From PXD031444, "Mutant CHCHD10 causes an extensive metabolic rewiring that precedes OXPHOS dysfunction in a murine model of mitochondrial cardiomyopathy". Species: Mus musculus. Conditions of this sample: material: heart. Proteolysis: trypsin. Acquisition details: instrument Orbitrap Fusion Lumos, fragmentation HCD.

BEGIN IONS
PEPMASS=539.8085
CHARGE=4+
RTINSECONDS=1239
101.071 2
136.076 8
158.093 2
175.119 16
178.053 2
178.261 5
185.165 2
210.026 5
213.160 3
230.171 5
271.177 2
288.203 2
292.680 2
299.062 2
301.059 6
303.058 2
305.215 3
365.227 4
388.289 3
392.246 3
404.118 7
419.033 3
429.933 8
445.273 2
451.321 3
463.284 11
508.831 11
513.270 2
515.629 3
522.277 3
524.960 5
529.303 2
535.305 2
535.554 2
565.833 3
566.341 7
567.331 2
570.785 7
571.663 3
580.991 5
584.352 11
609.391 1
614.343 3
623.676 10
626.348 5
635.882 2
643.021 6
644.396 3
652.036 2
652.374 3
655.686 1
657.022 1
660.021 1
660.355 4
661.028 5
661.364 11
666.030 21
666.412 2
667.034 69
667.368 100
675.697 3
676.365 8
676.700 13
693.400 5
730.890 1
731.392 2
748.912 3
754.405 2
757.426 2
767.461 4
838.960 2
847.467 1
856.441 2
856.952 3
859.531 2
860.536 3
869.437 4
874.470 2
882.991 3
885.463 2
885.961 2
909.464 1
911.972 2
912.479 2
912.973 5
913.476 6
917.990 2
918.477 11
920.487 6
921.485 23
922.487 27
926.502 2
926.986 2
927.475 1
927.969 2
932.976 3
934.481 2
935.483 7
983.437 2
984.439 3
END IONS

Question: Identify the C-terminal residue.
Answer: R, that is, arginine.

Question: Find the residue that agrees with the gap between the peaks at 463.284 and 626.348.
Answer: Subtraction gives 163.064, which matches the residue mass of tyrosine (Y) (163.063).

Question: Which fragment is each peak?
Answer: y1 +R 175.119, y2 +I 288.203, y5 +PAQ 584.352, y5(2+) 292.680, y6(2+) +K(+304.21) 508.831, y7(2+) +D 566.341, y8(2+) +R 644.396, y8(3+) 429.933, y11(2+) +YQD 847.467, y12(2+) +A 882.991, b1 +(+304.21)-S 392.246, b2 +A 463.284, b3 +Y 626.348, b4 +Q 754.405, b5 +D 869.437, b6(2+) +R 513.270, b7(2+) +D 570.785, b8(3+) +K(+304.21) 524.960, b10(3+) +PA 580.991, b11(3+) +Q 623.676, b12(3+) +I 661.364, y1-17 158.093, y2-17 271.177, y5-17 567.331, y8-17(2+) 635.882, y9-17(2+) 693.400, y10-17(2+) 757.426, y11-17(2+) 838.960, y12-17(2+) 874.470, b2-18 445.273, b11-17(2+) 926.502, precursor-18(4+) 535.305, precursor-17(4+) 535.554, Imm-Q 101.071, Imm-Y 136.076, cleaved tag 305.215

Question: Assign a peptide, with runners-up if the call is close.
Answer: (+304.21)-SAYQDRDK(+304.21)PAQIR
Certainty: 99%
Could also be: none

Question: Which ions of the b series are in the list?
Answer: b1, b2, b3, b4, b5, b6, b7, b8, b10, b11 and b12.

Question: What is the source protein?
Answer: T-complex protein 1 subunit delta (Cct4, P80315), residues 22 to 34.

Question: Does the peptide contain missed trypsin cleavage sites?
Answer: 1; cleavage was missed after R6.

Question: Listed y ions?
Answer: y1, y2, y5, y6, y7, y8, y11 and y12.